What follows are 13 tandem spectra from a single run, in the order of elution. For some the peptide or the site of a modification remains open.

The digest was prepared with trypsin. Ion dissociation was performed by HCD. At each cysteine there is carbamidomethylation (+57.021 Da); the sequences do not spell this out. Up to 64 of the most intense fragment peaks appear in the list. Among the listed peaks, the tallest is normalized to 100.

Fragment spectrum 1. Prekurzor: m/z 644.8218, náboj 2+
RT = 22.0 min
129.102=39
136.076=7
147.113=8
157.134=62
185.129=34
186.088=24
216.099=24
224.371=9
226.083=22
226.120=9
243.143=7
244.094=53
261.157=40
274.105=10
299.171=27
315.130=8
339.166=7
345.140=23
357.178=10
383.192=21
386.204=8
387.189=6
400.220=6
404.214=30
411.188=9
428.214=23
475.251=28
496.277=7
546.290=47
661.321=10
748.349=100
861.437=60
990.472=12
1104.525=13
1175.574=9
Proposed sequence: no reliable match

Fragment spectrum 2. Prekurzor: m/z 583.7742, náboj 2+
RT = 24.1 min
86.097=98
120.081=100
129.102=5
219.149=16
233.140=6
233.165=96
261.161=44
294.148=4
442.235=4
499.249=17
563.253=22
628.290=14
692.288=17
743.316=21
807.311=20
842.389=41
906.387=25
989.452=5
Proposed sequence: IFVDEGPS(+27.99)M(+15.99)K (confidence 85%)
Fragment assignments:
86.097=98 "imm. L/I"
120.081=100 "imm. F"
129.102=5 "y1-H2O"
219.149=16 "?"
233.140=6 "?"
233.165=96 "a2"
261.161=44 "b2"
294.148=4 "y2"
442.235=4 "?"
499.249=17 "y5-CH4SO"
563.253=22 "y5"
628.290=14 "y6-CH4SO"
692.288=17 "y6"
743.316=21 "y7-CH4SO"
807.311=20 "y7"
842.389=41 "y8-CH4SO"
906.387=25 "y8"
989.452=5 "y9-CH4SO"

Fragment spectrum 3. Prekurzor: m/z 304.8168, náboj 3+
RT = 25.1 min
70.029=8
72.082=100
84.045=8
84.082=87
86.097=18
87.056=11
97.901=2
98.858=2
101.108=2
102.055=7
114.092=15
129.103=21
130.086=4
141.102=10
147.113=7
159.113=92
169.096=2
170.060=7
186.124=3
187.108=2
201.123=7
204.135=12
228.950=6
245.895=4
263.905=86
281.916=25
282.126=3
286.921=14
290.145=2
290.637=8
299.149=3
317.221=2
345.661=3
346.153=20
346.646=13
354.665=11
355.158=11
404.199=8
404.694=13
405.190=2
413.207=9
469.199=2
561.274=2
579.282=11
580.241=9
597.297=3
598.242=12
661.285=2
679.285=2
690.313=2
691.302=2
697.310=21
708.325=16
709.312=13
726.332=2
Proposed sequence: SVEEILGK, carrying a calcium ion in place of two protons (+37.947 Da) at an undetermined site (confidence 90%)
Fragment assignments:
70.029=8 "?"
72.082=100 "imm. V"
84.045=8 "imm. E-H2O"
84.082=87 "imm. K-NH3"
86.097=18 "imm. L/I"
87.056=11 "?"
97.901=2 "?"
98.858=2 "?"
101.108=2 "imm. K"
102.055=7 "imm. E"
114.092=15 "?"
129.103=21 "y1-H2O"
130.086=4 "y1-NH3"
141.102=10 "?"
147.113=7 "y1"
159.113=92 "y3^2"
169.096=2 "b2-H2O"
170.060=7 "?"
186.124=3 "y2-H2O"
187.108=2 "b2"
201.123=7 "?"
204.135=12 "y2"
228.950=6 "?"
245.895=4 "?"
263.905=86 "?"
281.916=25 "?"
282.126=3 "?"
286.921=14 "?"
290.145=2 "y5-H2O^2"
290.637=8 "y5-NH3^2"
299.149=3 "y5^2"
317.221=2 "y3"
345.661=3 "?"
346.153=20 "?"
346.646=13 "?"
354.665=11 "y6-H2O^2"
355.158=11 "y6-NH3^2"
404.199=8 "y7-H2O^2"
404.694=13 "y7-NH3^2"
405.190=2 "?"
413.207=9 "y7^2"
469.199=2 "?"
561.274=2 "?"
579.282=11 "y5-H2O"
580.241=9 "?"
597.297=3 "y5"
598.242=12 "?"
661.285=2 "?"
679.285=2 "?"
690.313=2 "?"
691.302=2 "b6-H2O"
697.310=21 "?"
708.325=16 "y6-H2O"
709.312=13 "b6"
726.332=2 "y6"

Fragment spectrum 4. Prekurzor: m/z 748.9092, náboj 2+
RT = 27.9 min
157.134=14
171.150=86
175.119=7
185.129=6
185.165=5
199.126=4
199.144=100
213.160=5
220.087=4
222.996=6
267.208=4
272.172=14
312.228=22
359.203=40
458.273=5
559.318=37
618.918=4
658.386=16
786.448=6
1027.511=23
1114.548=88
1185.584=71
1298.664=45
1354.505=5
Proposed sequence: VVLASN(-17.03)GSQVTVSPR (confidence 70%)
Fragment assignments:
157.134=14 "int LA-CO"
171.150=86 "a2"
175.119=7 "y1"
185.129=6 "int LA"
185.165=5 "int VL-CO"
199.126=4 "?"
199.144=100 "b2"
213.160=5 "int VL"
220.087=4 "?"
222.996=6 "?"
267.208=4 "?"
272.172=14 "y2"
312.228=22 "b3"
359.203=40 "y3"
458.273=5 "y4"
559.318=37 "y5"
618.918=4 "?"
658.386=16 "y6"
786.448=6 "y7"
1027.511=23 "y10"
1114.548=88 "y11"
1185.584=71 "y12"
1298.664=45 "y13"
1354.505=5 "?"

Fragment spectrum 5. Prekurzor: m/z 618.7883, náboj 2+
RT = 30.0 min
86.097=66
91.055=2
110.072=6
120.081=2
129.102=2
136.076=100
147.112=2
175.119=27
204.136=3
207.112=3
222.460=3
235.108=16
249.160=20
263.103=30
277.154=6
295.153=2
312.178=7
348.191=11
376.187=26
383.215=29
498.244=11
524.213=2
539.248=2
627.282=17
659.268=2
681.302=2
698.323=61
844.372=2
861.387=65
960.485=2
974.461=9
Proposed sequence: (+27.99)-AYLYAEDAHR (confidence 90%)
Fragment assignments:
86.097=66 "imm. L/I"
91.055=2 "?"
110.072=6 "imm. H"
120.081=2 "?"
129.102=2 "?"
136.076=100 "imm. Y"
147.112=2 "?"
175.119=27 "y1"
204.136=3 "?"
207.112=3 "?"
222.460=3 "?"
235.108=16 "a2"
249.160=20 "int YL-CO"
263.103=30 "b2"
277.154=6 "int YL"
295.153=2 "y2-NH3"
312.178=7 "y2"
348.191=11 "a3"
376.187=26 "b3"
383.215=29 "y3"
498.244=11 "y4"
524.213=2 "?"
539.248=2 "b4"
627.282=17 "y5"
659.268=2 "?"
681.302=2 "y6-NH3"
698.323=61 "y6"
844.372=2 "?"
861.387=65 "y7"
960.485=2 "?"
974.461=9 "y8"

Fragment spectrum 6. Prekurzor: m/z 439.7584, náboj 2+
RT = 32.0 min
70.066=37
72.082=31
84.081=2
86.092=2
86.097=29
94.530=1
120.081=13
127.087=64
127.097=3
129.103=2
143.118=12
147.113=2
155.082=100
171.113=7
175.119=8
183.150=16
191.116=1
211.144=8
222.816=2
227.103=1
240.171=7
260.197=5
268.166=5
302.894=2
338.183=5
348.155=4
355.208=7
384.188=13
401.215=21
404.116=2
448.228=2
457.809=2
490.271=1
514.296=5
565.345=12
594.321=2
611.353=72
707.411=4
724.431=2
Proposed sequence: GPIPLPT(+27.99)R (confidence 90%)
Fragment assignments:
70.066=37 "imm. P"
72.082=31 "?"
84.081=2 "?"
86.092=2 "?"
86.097=29 "imm. L/I"
94.530=1 "?"
120.081=13 "?"
127.087=64 "a2"
127.097=3 "?"
129.103=2 "?"
143.118=12 "?"
147.113=2 "?"
155.082=100 "b2"
171.113=7 "?"
175.119=8 "y1"
183.150=16 "int PI-CO"
191.116=1 "?"
211.144=8 "int PI"
222.816=2 "?"
227.103=1 "int PT(+27.99)"
240.171=7 "a3"
260.197=5 "?"
268.166=5 "b3"
302.894=2 "?"
338.183=5 "?"
348.155=4 "?"
355.208=7 "?"
384.188=13 "y3-NH3"
401.215=21 "y3"
404.116=2 "?"
448.228=2 "?"
457.809=2 "?"
490.271=1 "?"
514.296=5 "y4"
565.345=12 "?"
594.321=2 "y5-NH3"
611.353=72 "y5"
707.411=4 "y6-NH3"
724.431=2 "y6"

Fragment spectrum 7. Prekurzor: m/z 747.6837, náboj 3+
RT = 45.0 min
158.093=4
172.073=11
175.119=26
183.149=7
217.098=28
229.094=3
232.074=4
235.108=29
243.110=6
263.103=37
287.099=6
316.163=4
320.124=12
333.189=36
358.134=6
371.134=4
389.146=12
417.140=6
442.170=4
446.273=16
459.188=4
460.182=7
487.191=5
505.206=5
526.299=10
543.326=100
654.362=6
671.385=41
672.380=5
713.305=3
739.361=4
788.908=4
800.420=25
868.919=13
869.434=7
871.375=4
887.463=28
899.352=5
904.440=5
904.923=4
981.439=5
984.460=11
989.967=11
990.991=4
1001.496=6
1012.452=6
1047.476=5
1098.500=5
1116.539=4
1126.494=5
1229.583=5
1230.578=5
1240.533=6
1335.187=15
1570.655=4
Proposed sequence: unknown

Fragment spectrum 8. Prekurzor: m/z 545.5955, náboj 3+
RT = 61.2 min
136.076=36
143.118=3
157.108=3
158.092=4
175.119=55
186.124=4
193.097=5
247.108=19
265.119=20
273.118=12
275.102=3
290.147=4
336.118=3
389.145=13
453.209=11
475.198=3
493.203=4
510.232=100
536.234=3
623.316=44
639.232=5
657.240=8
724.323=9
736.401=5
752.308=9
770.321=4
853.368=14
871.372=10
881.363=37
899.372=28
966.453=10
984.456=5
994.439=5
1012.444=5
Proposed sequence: EYNVEIEILGYDR and a sodium ion in place of a proton (+21.982 Da), position not fixed by the fragments (confidence 90%)
Fragment assignments:
136.076=36 "imm. Y"
143.118=3 "?"
157.108=3 "y1-H2O"
158.092=4 "y1-NH3"
175.119=55 "y1"
186.124=4 "?"
193.097=5 "?"
247.108=19 "y4-NH3^2"
265.119=20 "?"
273.118=12 "y2-NH3"
275.102=3 "?"
290.147=4 "y2"
336.118=3 "int GYD"
389.145=13 "?"
453.209=11 "y3"
475.198=3 "?"
493.203=4 "y4-NH3"
510.232=100 "y4"
536.234=3 "?"
623.316=44 "y5"
639.232=5 "b5-H2O"
657.240=8 "?"
724.323=9 "?"
736.401=5 "y6"
752.308=9 "?"
770.321=4 "?"
853.368=14 "?"
871.372=10 "?"
881.363=37 "b7-H2O"
899.372=28 "b7"
966.453=10 "?"
984.456=5 "?"
994.439=5 "b8-H2O"
1012.444=5 "?"

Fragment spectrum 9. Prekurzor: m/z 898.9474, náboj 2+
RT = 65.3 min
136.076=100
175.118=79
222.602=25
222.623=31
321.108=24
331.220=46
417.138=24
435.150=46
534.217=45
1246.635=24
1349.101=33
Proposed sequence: (+27.99)-EYNVEIEILGYDRR (confidence 40%)
Fragment assignments:
136.076=100 "imm. Y"
175.118=79 "y1"
222.602=25 "?"
222.623=31 "?"
321.108=24 "b2"
331.220=46 "y2"
417.138=24 "b3-H2O"
435.150=46 "b3"
534.217=45 "b4"
1246.635=24 "y10-NH3"
1349.101=33 "?"

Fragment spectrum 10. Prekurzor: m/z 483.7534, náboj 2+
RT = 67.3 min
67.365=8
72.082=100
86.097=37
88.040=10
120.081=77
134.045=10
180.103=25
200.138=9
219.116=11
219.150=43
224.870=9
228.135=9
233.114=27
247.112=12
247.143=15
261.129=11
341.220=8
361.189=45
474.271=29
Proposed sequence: FVNILM(+15.99)VD (confidence 99%)
Fragment assignments:
67.365=8 "?"
72.082=100 "imm. V"
86.097=37 "imm. L/I"
88.040=10 "imm. D"
120.081=77 "imm. F"
134.045=10 "y1"
180.103=25 "?"
200.138=9 "int NI-CO"
219.116=11 "int M(+15.99)V-CO"
219.150=43 "a2"
224.870=9 "?"
228.135=9 "int NI"
233.114=27 "y2"
247.112=12 "int M(+15.99)V"
247.143=15 "b2"
261.129=11 "int LM(+15.99)"
341.220=8 "int NIL"
361.189=45 "b3"
474.271=29 "b4"

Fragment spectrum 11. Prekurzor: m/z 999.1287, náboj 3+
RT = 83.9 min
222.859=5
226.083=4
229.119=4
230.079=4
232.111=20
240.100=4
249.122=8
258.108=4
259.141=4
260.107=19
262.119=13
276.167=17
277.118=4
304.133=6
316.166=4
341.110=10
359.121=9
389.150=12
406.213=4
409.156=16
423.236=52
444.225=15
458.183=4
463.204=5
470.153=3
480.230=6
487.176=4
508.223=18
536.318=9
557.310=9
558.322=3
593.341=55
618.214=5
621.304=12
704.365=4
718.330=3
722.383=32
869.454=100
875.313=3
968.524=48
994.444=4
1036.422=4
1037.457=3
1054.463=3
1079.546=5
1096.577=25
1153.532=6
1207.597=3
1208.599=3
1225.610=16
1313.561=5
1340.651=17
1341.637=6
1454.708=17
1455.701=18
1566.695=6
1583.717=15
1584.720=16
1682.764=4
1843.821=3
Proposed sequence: GFGM(+15.99)VINN(+0.98)GFVCVENDEQVFEGIFTR (confidence 85%); or GFGM(+15.99)VIN(+0.98)NGFVCVENDEQVFEGIFTR (confidence 15%)
The site of the modification is ambiguous.
Fragment assignments for the leading candidate:
222.859=5 "?"
226.083=4 "?"
229.119=4 "int VE"
230.079=4 "int NN(+0.98)"
232.111=20 "int VC-CO"
240.100=4 "int EQ-H2O"
249.122=8 "int FT"
258.108=4 "int EQ"
259.141=4 "y2-NH3"
260.107=19 "int VC"
262.119=13 "b3"
276.167=17 "y2"
277.118=4 "int FE"
304.133=6 "int GM(+15.99)V"
316.166=4 "?"
341.110=10 "int END-H2O"
359.121=9 "int END"
389.150=12 "int CVE"
406.213=4 "y3-NH3"
409.156=16 "b4"
423.236=52 "y3"
444.225=15 "b5-CH4SO"
458.183=4 "?"
463.204=5 "?"
470.153=3 "?"
480.230=6 "a5"
487.176=4 "int NDEQ"
508.223=18 "b5"
536.318=9 "y4"
557.310=9 "b6-CH4SO"
558.322=3 "?"
593.341=55 "y5"
618.214=5 "?"
621.304=12 "b6"
704.365=4 "y6-H2O"
718.330=3 "b7-NH3"
722.383=32 "y6"
869.454=100 "y7"
875.313=3 "?"
968.524=48 "y8"
994.444=4 "?"
1036.422=4 "?"
1037.457=3 "?"
1054.463=3 "b10"
1079.546=5 "y9-NH3"
1096.577=25 "y9"
1153.532=6 "b11"
1207.597=3 "y10-H2O"
1208.599=3 "y10-NH3"
1225.610=16 "y10"
1313.561=5 "b12"
1340.651=17 "y11"
1341.637=6 "?"
1454.708=17 "y12"
1455.701=18 "y12 isotope"
1566.695=6 "y13-NH3"
1583.717=15 "y13"
1584.720=16 "y13 isotope"
1682.764=4 "?"
1843.821=3 "?"

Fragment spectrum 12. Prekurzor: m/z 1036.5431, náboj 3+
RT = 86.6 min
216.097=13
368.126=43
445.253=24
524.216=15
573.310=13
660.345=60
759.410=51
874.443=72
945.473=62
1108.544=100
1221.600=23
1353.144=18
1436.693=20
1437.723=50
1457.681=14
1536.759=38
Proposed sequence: GYM(+15.99)VGPNGAVNLQIIVNQLYADVSQGNVR via the M+2 peak (confidence 60%); or GYM(+15.99)VGPN(+0.98)GAVNLQIIVNQLYADVSQGNVR via the M+1 peak (confidence 20%)
The 1 Da shift has two readings: isotope or deamidation.
Fragment assignments for the leading candidate:
216.097=13 "int SQ"
368.126=43 "b3"
445.253=24 "y4"
524.216=15 "b5"
573.310=13 "y5"
660.345=60 "y6"
759.410=51 "y7"
874.443=72 "y8"
945.473=62 "y9"
1108.544=100 "y10"
1221.600=23 "y11"
1353.144=18 "?"
1436.693=20 "?"
1437.723=50 "?"
1457.681=14 "?"
1536.759=38 "?"

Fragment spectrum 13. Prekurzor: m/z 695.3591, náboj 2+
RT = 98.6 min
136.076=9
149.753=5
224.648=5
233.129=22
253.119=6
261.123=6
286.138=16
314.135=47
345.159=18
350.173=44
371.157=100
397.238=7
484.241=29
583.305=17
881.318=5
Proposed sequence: (+27.99)-GDLGLVIACLPYA (confidence 90%)
Fragment assignments:
136.076=9 "imm. Y"
149.753=5 "?"
224.648=5 "?"
233.129=22 "int PY-CO"
253.119=6 "y2"
261.123=6 "int PY"
286.138=16 "a3"
314.135=47 "b3"
345.159=18 "int IAC"
350.173=44 "y3"
371.157=100 "b4"
397.238=7 "?"
484.241=29 "b5"
583.305=17 "b6"
881.318=5 "?"